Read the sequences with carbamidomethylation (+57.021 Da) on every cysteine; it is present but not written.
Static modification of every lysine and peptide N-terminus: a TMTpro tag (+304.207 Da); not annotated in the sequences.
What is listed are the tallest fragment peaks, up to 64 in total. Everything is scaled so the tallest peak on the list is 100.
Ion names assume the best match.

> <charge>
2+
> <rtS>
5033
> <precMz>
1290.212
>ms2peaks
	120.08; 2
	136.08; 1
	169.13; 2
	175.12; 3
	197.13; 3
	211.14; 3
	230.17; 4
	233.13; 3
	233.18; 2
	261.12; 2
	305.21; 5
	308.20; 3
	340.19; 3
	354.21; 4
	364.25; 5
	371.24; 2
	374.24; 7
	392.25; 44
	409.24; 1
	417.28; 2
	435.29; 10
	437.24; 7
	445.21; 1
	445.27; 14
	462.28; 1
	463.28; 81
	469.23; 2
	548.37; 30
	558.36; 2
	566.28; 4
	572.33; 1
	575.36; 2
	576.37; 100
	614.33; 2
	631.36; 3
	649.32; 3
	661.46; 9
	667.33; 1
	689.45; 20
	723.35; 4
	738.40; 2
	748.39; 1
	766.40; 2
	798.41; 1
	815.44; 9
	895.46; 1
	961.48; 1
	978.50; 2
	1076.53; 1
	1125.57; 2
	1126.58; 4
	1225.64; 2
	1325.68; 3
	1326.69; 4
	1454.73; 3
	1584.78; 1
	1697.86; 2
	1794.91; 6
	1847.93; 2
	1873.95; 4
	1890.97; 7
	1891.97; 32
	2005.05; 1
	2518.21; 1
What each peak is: 175.12 y1+ +R, 371.24 y3+ +PV, 631.36 y5+ +PY, 815.44 y7+ +PS, 978.50 y8+ +Y, 1125.57 y9+ +F, 1325.68 y11+ +TV, 1454.73 y12+ +E, 1890.97 y16+, 392.25 b1+ +S, 463.28 b2+ +A, 576.37 b3+ +L, 689.45 b4+ +I, 354.21 y3-NH3+, 614.33 y5-NH3+, 798.41 y7-NH3+, 961.48 y8-NH3+, 1873.95 y16-NH3+, 445.27 b2-H2O+, 558.36 b3-H2O+, 364.25 a1+, 435.29 a2+, 548.37 a3+, 661.46 a4+, 169.13 internal-PV-CO, 197.13 internal-PV, 211.14 internal-IP, 233.13 internal-YP-CO, 261.12 internal-YP, 308.20 internal-IPP, 340.19 internal-PLE, 437.24 internal-PPLE, 445.21 internal-YPSP, 469.23 internal-PLEE, 566.28 internal-PPLEE, 667.33 internal-PPLEET, 120.08 imm. F, 136.08 imm. Y, 305.21 whole tag, 1326.69 y11+ iso1
Sequence: SALIPPLEETVFYPSPYPVR
Confidence in the match: 99%
Modifications: only the fixed ones
Theoretical neutral mass: 2578.4008 Da
Explained intensity: 82%
Bond coverage: 12 of 19
Order taken from the database: P5-E8, T10-V11, P14-S15, P16-Y17, P18-V19

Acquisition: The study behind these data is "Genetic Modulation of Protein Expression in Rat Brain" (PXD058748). Species: Rattus norvegicus. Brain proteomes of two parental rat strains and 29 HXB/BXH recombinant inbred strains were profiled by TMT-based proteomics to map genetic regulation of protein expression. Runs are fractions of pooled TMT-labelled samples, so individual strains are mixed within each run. Sample details: material: whole brain. Proteins were digested with trypsin. Instrument and fragmentation method: Orbitrap Fusion, HCD.